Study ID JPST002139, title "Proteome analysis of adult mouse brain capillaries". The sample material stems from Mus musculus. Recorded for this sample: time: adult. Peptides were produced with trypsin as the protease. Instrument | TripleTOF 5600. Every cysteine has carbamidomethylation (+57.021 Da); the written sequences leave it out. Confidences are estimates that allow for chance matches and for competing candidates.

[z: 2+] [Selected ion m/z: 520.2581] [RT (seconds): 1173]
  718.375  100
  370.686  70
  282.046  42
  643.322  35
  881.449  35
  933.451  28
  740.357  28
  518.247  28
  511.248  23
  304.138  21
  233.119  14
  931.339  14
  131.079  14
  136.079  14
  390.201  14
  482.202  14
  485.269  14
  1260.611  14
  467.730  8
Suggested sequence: ASYSIQNEK
Chance of being right: 99%
Other candidates: n/a
Modifications: none
Formula: C44H70N12O17
Calculated mass: 1038.4982 Da
Precursor error: +3.3 ppm
Matched intensity: 40%
Bonds covered: 4 of 8
From protein: Phospholipid scramblase 4 (Plscr4, P58196)
Residues: 227-235
Organism: Mus musculus
Measured neutral mass: 1038.502 Da
Residues the ladder does not order: A1-S2, S4-I5, N7-K9
Annotated peaks:
- y3, 390.201
- y4, 518.247
- y6, 718.375
- y7, 881.449
- a2, 131.079
- prec-H2O^2, 511.248